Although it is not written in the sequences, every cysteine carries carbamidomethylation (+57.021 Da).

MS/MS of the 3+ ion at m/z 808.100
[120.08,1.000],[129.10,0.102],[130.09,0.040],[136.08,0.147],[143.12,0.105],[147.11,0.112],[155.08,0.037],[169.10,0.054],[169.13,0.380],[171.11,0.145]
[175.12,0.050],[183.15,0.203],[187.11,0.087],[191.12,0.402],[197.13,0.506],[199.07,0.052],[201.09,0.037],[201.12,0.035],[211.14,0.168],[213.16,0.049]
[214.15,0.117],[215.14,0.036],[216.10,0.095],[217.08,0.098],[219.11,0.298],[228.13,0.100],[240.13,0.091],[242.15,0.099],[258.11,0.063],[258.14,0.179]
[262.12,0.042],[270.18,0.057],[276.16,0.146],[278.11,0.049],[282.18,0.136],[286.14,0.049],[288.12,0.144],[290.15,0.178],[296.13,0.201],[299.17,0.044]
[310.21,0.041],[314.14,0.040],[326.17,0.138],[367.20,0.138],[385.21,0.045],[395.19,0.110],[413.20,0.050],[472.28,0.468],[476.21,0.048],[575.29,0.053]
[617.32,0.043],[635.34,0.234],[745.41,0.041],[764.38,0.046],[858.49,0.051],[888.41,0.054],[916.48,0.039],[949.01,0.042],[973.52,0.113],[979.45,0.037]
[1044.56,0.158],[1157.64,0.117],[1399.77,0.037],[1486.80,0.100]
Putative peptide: ESPVIPLAESELLADILEEARK
Conf.: near certain, 99%
Also possible: none in contention
PTMs: none
Formula: C107H180N26O37
From protein: Trans-1,2-dihydrobenzene-1,2-diol dehydrogenase (BAX, A0ABI7Y8B6)
Neutral mass: 2421.278 Da
Annotated peaks:
296.13 → b3-H2O
1044.56 → y9
1157.64 → y10
973.52 → y8
147.11 → y1
395.19 → b4-H2O
129.10 → y1-H2O
1486.80 → y13
217.08 → b2
199.07 → b2-H2O
858.49 → y7
413.20 → b4
286.14 → a3
385.21 → a4
949.01 → y17^2
745.41 → y6
130.09 → y1-NH3
314.14 → b3
1399.77 → y12

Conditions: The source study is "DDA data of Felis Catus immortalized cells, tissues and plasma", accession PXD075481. This sample is of Felis catus origin. Sample details: material: brain tissue; health: healthy. Protease: trypsin. Fragment spectra were generated by HCD and measured on Q Exactive HF.